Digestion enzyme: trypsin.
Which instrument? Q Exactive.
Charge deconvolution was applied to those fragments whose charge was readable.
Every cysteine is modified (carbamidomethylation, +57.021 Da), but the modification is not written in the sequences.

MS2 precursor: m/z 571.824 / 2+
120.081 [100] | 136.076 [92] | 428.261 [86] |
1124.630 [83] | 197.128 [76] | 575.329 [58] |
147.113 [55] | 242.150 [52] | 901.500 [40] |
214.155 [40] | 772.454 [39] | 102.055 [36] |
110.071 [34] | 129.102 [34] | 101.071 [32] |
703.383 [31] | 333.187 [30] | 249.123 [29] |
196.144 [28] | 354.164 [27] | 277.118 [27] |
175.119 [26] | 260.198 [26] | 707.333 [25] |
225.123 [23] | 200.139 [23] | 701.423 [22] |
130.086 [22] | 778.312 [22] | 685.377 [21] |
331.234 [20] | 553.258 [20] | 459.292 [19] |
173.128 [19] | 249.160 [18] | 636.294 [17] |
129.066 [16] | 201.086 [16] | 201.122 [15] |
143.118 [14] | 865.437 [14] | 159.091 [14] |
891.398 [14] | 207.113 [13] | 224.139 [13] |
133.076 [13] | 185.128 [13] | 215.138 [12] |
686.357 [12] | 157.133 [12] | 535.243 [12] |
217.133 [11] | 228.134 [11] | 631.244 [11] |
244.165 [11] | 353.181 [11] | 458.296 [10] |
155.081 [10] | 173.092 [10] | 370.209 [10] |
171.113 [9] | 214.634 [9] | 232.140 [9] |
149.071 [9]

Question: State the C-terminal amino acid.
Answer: K = lysine.

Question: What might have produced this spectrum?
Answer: QLEAEIQALK
Posterior probability: 0.99

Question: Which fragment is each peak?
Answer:
101.071 → a1
102.055 → Imm-E
129.102 → y1-H2O
130.086 → y1-NH3
147.113 → y1
214.155 → a2
224.139 → b2-H2O
225.123 → b2-NH3
242.150 → b2
260.198 → y2
331.234 → y3
353.181 → b3-H2O
354.164 → b3-NH3
459.292 → y4
553.258 → b5-H2O
701.423 → y6
772.454 → y7
865.437 → b8-H2O
901.500 → y8